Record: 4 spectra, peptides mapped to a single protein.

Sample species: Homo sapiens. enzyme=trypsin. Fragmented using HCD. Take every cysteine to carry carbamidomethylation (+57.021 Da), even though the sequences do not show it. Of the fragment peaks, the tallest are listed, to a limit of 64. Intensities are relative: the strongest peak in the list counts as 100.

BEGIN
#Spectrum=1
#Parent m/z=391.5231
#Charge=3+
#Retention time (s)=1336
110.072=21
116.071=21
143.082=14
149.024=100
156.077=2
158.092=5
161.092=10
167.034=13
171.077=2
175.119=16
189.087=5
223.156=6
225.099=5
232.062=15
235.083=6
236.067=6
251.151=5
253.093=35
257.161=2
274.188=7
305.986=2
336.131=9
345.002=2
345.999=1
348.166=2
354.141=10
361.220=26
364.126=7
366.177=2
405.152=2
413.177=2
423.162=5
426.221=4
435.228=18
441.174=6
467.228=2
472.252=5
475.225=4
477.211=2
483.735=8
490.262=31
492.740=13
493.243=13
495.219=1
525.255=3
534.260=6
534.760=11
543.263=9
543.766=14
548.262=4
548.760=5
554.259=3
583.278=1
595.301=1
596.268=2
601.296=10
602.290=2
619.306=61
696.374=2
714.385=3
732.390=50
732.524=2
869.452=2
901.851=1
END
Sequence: STDHIEESVR (prob. 0.99)
Annotated peaks: 110.072 -> imm. H, 158.092 -> y1-NH3, 161.092 -> a2, 171.077 -> b2-H2O, 175.119 -> y1, 189.087 -> b2, 223.156 -> internal-HI-CO, 225.099 -> internal-DH-CO, 251.151 -> internal-HI, 253.093 -> internal-DH, 257.161 -> y2-NH3, 274.188 -> y2, 336.131 -> internal-TDH-H2O, 354.141 -> internal-TDH, 361.220 -> y3, 366.177 -> internal-DHI, 413.177 -> a4, 423.162 -> b4-H2O, 426.221 -> y7-H2O^2, 435.228 -> y7^2, 441.174 -> b4, 467.228 -> internal-TDHI, 472.252 -> y4-H2O, 483.735 -> y8-H2O^2, 490.262 -> y4, 492.740 -> y8^2, 493.243 -> y8^2+i, 495.219 -> internal-DHIE, 534.260 -> y9-H2O^2, 543.263 -> y9^2, 554.259 -> b5, 601.296 -> y5-H2O, 619.306 -> y5, 714.385 -> y6-H2O, 732.390 -> y6, 869.452 -> y7

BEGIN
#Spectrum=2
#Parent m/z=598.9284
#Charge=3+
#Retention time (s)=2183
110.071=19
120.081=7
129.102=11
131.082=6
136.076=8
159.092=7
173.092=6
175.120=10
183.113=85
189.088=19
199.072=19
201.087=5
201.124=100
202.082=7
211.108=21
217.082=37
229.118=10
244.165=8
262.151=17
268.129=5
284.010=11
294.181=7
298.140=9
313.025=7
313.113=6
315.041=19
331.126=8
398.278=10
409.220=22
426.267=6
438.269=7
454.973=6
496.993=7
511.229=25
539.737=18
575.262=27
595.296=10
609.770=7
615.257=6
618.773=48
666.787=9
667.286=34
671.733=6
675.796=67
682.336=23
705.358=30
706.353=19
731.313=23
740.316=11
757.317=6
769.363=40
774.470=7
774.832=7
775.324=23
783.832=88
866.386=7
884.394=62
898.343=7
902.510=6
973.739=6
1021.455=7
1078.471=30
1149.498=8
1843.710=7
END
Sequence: EVSENSAGHN[+0.9840]SSWFSR (prob. 0.99)
Annotated peaks: 110.071 -> imm. H, 120.081 -> imm. F, 159.092 -> imm. W, 175.120 -> y1, 189.088 -> internal-SE-CO, 199.072 -> internal-SE-H2O, 201.124 -> a2, 202.082 -> internal-NS, 211.108 -> b2-H2O, 217.082 -> internal-SE, 229.118 -> b2, 262.151 -> y2, 298.140 -> b3-H2O, 313.113 -> internal-SEN-H2O, 331.126 -> internal-SEN, 409.220 -> y3, 511.229 -> y8^2, 539.737 -> y9^2, 575.262 -> y10^2, 595.296 -> y4, 609.770 -> y11-H2O^2, 618.773 -> y11^2, 666.787 -> y12-H2O^2, 667.286 -> y12-NH3^2, 675.796 -> y12^2, 682.336 -> y5, 731.313 -> y13-H2O^2, 740.316 -> y13^2, 769.363 -> y6, 774.832 -> y14-H2O^2, 775.324 -> y14-NH3^2, 783.832 -> y14^2, 866.386 -> y7-H2O, 884.394 -> y7, 1021.455 -> y8, 1078.471 -> y9, 1149.498 -> y10

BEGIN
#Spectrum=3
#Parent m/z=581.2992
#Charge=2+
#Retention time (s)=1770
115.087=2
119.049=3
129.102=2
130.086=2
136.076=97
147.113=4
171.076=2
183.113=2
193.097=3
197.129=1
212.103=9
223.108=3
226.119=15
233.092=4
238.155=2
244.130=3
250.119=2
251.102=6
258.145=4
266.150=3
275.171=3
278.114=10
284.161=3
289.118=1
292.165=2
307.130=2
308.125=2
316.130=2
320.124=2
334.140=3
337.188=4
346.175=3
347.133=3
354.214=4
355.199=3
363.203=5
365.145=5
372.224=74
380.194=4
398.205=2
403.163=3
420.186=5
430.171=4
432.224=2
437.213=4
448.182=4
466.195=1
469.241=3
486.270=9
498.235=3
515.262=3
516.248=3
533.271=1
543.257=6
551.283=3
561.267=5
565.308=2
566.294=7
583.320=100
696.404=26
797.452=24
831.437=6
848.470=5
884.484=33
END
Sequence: GGYSTLPNPQK (prob. 0.99)
Annotated peaks: 129.102 -> y1-H2O, 130.086 -> y1-NH3, 136.076 -> imm. Y, 147.113 -> y1, 212.103 -> internal-PN, 223.108 -> internal-YS-CO, 226.119 -> internal-PQ, 233.092 -> internal-YS-H2O, 250.119 -> a3, 251.102 -> internal-YS, 258.145 -> y2-NH3, 275.171 -> y2, 278.114 -> b3, 292.165 -> y5^2, 308.125 -> internal-GYS, 347.133 -> b4-H2O, 354.214 -> y3-H2O, 355.199 -> y3-NH3, 365.145 -> b4, 372.224 -> y3, 437.213 -> internal-PNPQ, 448.182 -> b5-H2O, 466.195 -> b5, 469.241 -> y4-NH3, 486.270 -> y4, 561.267 -> b6-H2O, 566.294 -> y5-NH3, 583.320 -> y5, 696.404 -> y6, 797.452 -> y7, 884.484 -> y8

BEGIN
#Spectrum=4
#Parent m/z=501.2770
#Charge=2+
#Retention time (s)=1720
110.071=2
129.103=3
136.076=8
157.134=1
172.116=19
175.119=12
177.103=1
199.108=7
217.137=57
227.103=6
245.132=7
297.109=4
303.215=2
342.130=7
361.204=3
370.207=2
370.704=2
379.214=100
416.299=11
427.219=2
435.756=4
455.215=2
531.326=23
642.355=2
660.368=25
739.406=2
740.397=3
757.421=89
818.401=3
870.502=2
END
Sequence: MLPEDIKR (prob. 0.99)
Annotated peaks: 175.119 -> y1, 199.108 -> internal-PE-CO, 217.137 -> a2, 227.103 -> internal-PE, 245.132 -> b2, 303.215 -> y2, 342.130 -> internal-PED, 370.207 -> y6-H2O^2, 370.704 -> y6-NH3^2, 379.214 -> y6^2, 416.299 -> y3, 435.756 -> y7^2, 455.215 -> internal-LPED, 531.326 -> y4, 642.355 -> y5-H2O, 660.368 -> y5, 739.406 -> y6-H2O, 740.397 -> y6-NH3, 757.421 -> y6, 870.502 -> y7

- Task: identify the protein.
  Cas scaffolding protein family member 4 (CASS4, Q9NQ75).

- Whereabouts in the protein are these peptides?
  GGYSTLPNPQK (229-239), EVSENSAGHNSSWFSR (371-386), STDHIEESVR (482-491), MLPEDIKR (568-575).

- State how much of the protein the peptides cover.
  Coverage = 45/786 residues = 6%.